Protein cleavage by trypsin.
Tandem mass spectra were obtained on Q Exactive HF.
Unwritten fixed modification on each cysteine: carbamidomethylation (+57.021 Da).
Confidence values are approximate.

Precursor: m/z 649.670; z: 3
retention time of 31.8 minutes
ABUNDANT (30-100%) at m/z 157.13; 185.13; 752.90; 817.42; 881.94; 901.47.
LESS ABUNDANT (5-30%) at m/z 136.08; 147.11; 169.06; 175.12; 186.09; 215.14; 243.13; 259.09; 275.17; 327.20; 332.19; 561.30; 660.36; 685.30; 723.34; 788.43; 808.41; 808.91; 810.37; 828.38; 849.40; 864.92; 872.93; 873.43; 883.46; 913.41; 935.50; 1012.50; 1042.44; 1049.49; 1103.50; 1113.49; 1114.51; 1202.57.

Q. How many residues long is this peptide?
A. It contains 17 residues.

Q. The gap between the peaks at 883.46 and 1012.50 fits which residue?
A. Subtraction gives 129.04, which matches the residue mass of glutamate (E) (129.04).

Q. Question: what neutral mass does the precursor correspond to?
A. Result 1945.988 Da; calc: (m/z − 1.00728) × 3.

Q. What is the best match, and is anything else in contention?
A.
  ALEEGQRVEFQVTQGQK [very high]

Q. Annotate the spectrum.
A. 147.11 y1, 275.17 y2, 332.19 y3, 561.30 y5, 660.36 y6, 788.43 y7, 752.90 y13++, 817.42 y14++, 881.94 y15++, 185.13 b2, 883.46 b8, 1012.50 b9, 808.41 b14++, 808.91 y14-NH3++, 872.93 y15-H2O++, 873.43 y15-NH3++, 157.13 a2, 186.09 internal GQ, 215.14 internal LE-CO, 243.13 internal LE, 259.09 internal EE

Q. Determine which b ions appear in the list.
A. b2, b8, b9 and b14.